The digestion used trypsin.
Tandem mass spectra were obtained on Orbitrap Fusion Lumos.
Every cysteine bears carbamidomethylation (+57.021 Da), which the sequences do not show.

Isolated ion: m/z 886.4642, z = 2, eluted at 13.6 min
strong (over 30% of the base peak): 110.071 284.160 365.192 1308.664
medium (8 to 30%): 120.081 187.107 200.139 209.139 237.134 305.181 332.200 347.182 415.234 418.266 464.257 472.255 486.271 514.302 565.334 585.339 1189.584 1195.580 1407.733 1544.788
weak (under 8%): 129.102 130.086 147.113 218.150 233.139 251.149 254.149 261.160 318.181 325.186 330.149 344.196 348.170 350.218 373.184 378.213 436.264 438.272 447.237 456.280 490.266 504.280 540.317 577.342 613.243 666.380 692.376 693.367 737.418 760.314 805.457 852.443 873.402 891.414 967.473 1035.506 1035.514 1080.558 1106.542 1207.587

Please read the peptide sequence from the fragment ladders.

The 2+ precursor ion, m/z 886.4642, has neutral mass 1770.914 Da.

For the y series, read from the C-terminus and start from water plus a proton (19.018):
y1 147.113: +128.095 = K
y2 218.150: +71.037 = A
y3 305.181: +87.031 = S
y4 418.266: +113.085 = L/I
y5 565.334: +147.068 = F
y6 666.380: +101.046 = T
y7 737.418: +71.038 = A
y8 852.443: +115.025 = D
y9 967.473: +115.030 = D
y10 1080.558: +113.085 = L/I
y11 1195.580: +115.022 = D
y12 1308.664: +113.084 = L/I
y13 1407.733: +99.069 = V
y14 1544.788: +137.055 = H
Interval from the last y ion to the full peptide (MH+): 227.13 = a gap (could be A + R, or L/I + N, or Q + V, in either order)

b ions in order from the N-terminus, measured from a proton (1.007):
b(n) 365.192: +364.185 = a stretch that the mass alone does not identify
b(n) 464.257: +99.065 = V
b(n) 577.342: +113.085 = L/I
b(n) 692.376: +115.034 = D
b(n) 805.457: +113.081 = L/I
b(n) 1035.514: +230.057 = a mass that would fit D + D
b(n) 1106.542: +71.028 = A
b(n) 1207.587: +101.045 = T

From these steps alone: <gap 227.13>HVLDLDDATFLSAK. I and L are not distinguished.

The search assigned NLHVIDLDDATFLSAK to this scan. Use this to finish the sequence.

227.13 Da is NL, whose residues add up to 227.127.
Whole peptide: calculated 1770.915 Da, measured 1770.914.

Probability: 99%
Peak annotations:
110.071: imm(H)
120.081: imm(F)
129.102: y1-H2O
130.086: y1-NH3
147.113: y1
200.139: a2
209.139: HV-CO internal
218.150: y2
237.134: HV internal
251.149: LH internal
261.160: FL internal
305.181: y3
347.182: b3-H2O
348.170: b3-NH3
350.218: LHV internal
365.192: b3
418.266: y4
436.264: a4
447.237: b4-NH3
464.257: b4
565.334: y5
577.342: b5
666.380: y6
692.376: b6
737.418: y7
805.457: b7
852.443: y8
967.473: y9
1035.514: b9
1080.558: y10
1106.542: b10
1189.584: b11-H2O
1195.580: y11
1207.587: b11
1308.664: y12
1407.733: y13
1544.788: y14